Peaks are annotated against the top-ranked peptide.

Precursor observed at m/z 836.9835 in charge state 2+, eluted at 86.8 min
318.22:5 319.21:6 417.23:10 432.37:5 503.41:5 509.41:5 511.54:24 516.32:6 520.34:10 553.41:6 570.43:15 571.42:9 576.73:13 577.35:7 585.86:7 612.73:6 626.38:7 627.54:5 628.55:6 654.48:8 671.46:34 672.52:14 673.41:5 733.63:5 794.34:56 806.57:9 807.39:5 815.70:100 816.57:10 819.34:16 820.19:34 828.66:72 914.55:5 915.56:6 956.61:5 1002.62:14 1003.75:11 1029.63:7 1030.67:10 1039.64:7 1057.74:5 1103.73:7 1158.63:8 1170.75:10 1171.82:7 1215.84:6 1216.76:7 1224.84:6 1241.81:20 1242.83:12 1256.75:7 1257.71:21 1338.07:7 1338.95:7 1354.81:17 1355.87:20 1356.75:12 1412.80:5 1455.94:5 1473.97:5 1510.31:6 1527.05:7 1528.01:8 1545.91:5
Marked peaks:
319.21,y3
432.37,y4
503.41,y5
553.41,b5-17
570.43,b5
585.86,b11^2
654.48,b6-17
671.46,b6
672.52,b6 isotope
956.61,b9
1002.62,y10
1003.75,y10 isotope
1029.63,a10
1039.64,b10-18
1057.74,b10
1103.73,y11
1170.75,b11
1171.82,b11 isotope
1216.76,y12
1224.84,b12-17
1241.81,b12
1242.83,b12 isotope
1354.81,b13
1473.97,y15
1527.05,b15
Match: [Carbamyl]-RVSALTPSTTLAITAK, 0.75
Measured neutral mass: 1671.952 Da

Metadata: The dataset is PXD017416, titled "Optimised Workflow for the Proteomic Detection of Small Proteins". Taxon: Bacillus subtilis subsp. subtilis str. 168. Experimental condition: strain: 168 trp+; material: cells; extract: Lys-C digest; method: LTQ Orbitrap Elite, CID. The method of fragmentation was CID. Low-resolution MS/MS; allow 0.5 m/z on fragment masses.